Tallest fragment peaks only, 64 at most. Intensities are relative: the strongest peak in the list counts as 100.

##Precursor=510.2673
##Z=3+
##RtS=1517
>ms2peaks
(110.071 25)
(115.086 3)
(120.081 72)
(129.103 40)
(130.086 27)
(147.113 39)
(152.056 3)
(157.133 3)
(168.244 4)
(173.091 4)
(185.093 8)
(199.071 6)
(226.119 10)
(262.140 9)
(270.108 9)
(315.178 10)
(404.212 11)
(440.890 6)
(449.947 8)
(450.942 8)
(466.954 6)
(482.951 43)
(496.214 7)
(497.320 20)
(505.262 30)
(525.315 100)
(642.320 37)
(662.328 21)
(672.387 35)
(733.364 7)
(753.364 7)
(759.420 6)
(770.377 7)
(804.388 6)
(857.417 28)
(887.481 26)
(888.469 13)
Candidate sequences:
1. RASPLFSQHTAADK [0.99]
Elemental formula: C66H105N21O21 | Calculated monoisotopic mass: 1527.7794 Da | Precursor mass error: +0.4 ppm | Intensity explained: 77% | From protein: Pre-rRNA-processing protein TSR1 homolog (TSR1, Q2NL82) | Species: Homo sapiens | Observed mass: 1527.780 Da | Order not fixed by the main ion series: R1-S3, P4-L5
Annotated peaks:
525.315	b5
120.081	F immonium
129.103	y1-H2O
147.113	y1
642.320	y6
672.387	b6
505.262	y5
857.417	y8
130.086	y1-NH3
887.481	b8
110.071	H immonium
497.320	a5
404.212	y4
315.178	b3
262.140	y2
185.093	SP internal
753.364	y7-NH3
770.377	y7
759.420	b7
173.091	TA internal

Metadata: Source organism: Homo sapiens. Frag. method: HCD.